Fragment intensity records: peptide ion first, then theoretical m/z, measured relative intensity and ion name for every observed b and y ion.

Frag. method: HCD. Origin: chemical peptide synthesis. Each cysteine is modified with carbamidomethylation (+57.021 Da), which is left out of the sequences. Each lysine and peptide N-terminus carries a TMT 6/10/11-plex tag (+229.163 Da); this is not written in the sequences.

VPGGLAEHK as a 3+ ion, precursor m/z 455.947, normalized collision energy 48
257.17 240 = y2++
329.24 999 = b1+
357.21 30 = y4++
376.28 709 = y1+
426.29 20 = b2+
483.31 150 = b3+
513.33 180 = y2+
540.33 420 = b4+
642.38 30 = y3+
653.42 90 = b5+
713.41 20 = y4+
724.46 20 = b6+

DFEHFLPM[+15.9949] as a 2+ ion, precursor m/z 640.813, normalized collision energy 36
166.05 180 = y1+
263.11 999 = y2+
345.20 60 = b1+
376.19 40 = y3+
379.69 519 = b4++
453.22 110 = b5++
492.27 50 = b2+
509.76 10 = b6++
621.31 390 = b3+
758.37 410 = b4+
905.44 230 = b5+
1018.52 70 = b6+

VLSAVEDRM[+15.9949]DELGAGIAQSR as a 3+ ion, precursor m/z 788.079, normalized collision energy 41
175.12 819 = y1+
262.15 210 = y2+
329.24 999 = b1+
390.21 140 = y3+
442.32 539 = b2+
461.25 290 = y4+
529.35 470 = b3+
550.32 170 = b8++
574.33 80 = y5+
600.39 789 = b4+
631.35 250 = y6+
681.35 70 = b10++
699.46 619 = b5+
702.39 150 = y7+
759.41 679 = y8+
828.50 380 = b6+
830.92 50 = b13++
872.49 549 = y9+
894.95 70 = b15++
943.53 440 = b7+
1001.54 589 = y10+
1116.56 230 = y11+

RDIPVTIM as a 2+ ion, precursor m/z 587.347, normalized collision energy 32
150.06 140 = y1+
263.14 170 = y2+
356.22 100 = b4++
364.19 30 = y3+
386.27 20 = b1+
405.76 240 = b5++
456.28 999 = b6++
501.30 230 = b2+
512.82 589 = b7++
560.31 70 = y5+
614.38 140 = b3+
673.40 100 = y6+
711.44 20 = b4+
810.50 300 = b5+
911.55 639 = b6+
1024.64 110 = b7+